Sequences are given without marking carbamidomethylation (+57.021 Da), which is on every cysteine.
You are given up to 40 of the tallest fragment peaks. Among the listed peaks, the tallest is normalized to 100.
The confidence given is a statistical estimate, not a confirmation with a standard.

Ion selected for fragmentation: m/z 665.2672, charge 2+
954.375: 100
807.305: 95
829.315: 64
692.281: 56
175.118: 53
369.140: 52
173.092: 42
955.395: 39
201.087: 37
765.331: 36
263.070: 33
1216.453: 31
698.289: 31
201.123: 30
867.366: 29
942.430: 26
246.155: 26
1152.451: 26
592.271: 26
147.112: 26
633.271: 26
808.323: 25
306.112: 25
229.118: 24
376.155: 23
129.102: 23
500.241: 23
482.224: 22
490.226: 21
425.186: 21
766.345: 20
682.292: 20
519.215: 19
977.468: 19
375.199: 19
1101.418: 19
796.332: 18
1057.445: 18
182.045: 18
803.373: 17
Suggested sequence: IDM[Oxidation]FDSDDEAR, probability 99%
PTMs: oxidation on M3
Chemical formula: C53H80N14O24S
Mass error: +0.6 ppm
Matched intensity: 41%
Backbone bonds with an ion: 9 of 10
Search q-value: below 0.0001
Source protein: Ubiquitin carboxyl-terminal hydrolase 7 (math-33, Q7JKC3)
Protein's organism: Caenorhabditis elegans
Measured neutral mass: 1328.520 Da
Residues the ladder does not order: S6-D7
Peak identities: 175.118 is y1+; 201.123 is a2+; 229.118 is b2+; 246.155 is y2+; 375.199 is y3+; 376.155 is b3+; 490.226 is y4+; 633.271 is prec-CH4SO++; 692.281 is y6+; 807.305 is y7+; 954.375 is y8+; 1101.418 is y9+; 1216.453 is y10+

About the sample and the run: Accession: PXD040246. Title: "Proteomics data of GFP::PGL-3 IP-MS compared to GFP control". Biological source: Caenorhabditis elegans. Embryo extracts incubated with GFP-Trap beads, washed, boiled in SDS buffer, SDS-PAGE and in-gel digestion; nanoLC (C18, 73-min gradient) on Orbitrap Exploris 480 with FAIMS Pro (CV -45/-65), DDA, label-free quantification. Conditions of this sample: material: embryos; treatment: heat stress (26 °C); extract: GFP-Trap immunoprecipitation. Digestion: trypsin. Mass spectrometer: Orbitrap Exploris 480. Fragmentation method: HCD.